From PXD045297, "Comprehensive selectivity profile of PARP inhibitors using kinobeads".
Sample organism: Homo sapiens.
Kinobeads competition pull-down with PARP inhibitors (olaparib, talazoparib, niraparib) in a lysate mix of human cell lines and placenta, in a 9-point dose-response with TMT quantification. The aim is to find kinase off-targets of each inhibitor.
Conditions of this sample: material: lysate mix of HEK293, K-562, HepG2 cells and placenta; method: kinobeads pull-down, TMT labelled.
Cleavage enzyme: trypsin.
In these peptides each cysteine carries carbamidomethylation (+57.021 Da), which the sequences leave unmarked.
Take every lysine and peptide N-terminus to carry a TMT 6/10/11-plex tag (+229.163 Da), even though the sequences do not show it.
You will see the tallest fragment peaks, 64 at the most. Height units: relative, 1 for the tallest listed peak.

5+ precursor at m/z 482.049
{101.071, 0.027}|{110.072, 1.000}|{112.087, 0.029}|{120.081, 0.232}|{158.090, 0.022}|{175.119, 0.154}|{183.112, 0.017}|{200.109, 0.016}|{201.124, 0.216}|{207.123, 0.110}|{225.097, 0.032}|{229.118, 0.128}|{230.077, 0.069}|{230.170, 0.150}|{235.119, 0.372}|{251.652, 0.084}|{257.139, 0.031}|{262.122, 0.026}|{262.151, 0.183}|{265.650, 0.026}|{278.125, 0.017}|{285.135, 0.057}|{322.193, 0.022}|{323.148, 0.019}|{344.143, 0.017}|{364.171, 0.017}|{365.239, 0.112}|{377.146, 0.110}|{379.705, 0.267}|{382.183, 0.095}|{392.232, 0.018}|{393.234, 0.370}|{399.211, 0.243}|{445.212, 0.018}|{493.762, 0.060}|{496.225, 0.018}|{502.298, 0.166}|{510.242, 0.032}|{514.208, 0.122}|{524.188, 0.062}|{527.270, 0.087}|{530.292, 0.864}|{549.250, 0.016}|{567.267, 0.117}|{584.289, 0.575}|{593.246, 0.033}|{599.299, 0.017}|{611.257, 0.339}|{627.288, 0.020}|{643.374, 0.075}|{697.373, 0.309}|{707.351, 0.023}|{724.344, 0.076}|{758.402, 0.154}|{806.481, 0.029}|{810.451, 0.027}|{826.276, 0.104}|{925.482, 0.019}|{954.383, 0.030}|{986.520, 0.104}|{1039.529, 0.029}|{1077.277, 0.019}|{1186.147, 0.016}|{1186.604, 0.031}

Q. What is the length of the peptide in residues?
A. 18 amino acid residues.

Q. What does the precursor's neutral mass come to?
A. Applying (m/z − 1.00728) × 5 yields 2405.209 Da.

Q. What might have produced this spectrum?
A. YHIDLDPHFNDILGQHSR
Certainty: 99%

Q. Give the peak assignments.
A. 175.119 is y1 +R, 262.151 is y2 +S, 399.211 is y3 +H, 200.109 is y3²⁺, 527.270 is y4 +Q, 584.289 is y5 +G, 697.373 is y6 +L, 810.451 is y7 +I, 925.482 is y8 +D, 1039.529 is y9 +N, 1186.604 is y10 +F, 393.234 is b1 +Y, 530.292 is b2 +H, 265.650 is b2²⁺, 643.374 is b3 +I, 322.193 is b3²⁺, 758.402 is b4 +D, 379.705 is b4²⁺, 986.520 is b6 +LD, 493.762 is b6²⁺, 158.090 is y1-NH3, 382.183 is y3-NH3, 510.242 is y4-NH3, 567.267 is y5-NH3, 365.239 is a1, 502.298 is a2, 201.124 is internal-ID-CO, 207.123 is internal-PH-CO, 225.097 is internal-HS, 229.118 is internal-ID, 230.077 is internal-ND, 235.119 is internal-PH, 257.139 is internal-HF-CO, 285.135 is internal-HF, 323.148 is internal-GQH, 344.143 is internal-DLD, 377.146 is internal-FND, 514.208 is internal-HFND, 611.257 is internal-PHFND, 724.344 is internal-PHFNDI, 101.071 is Imm-Q, 110.072 is Imm-H, 112.087 is Imm-R-NH3, 120.081 is Imm-F, 230.170 is intact tag

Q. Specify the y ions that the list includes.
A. y1, y2, y3, y4, y5, y6, y7, y8, y9 and y10.

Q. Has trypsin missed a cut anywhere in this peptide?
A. No site was missed.

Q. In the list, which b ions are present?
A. b1, b2, b3, b4 and b6.

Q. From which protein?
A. Casein kinase II subunit alpha' (CSNK2A2, P19784), residues 262 to 279.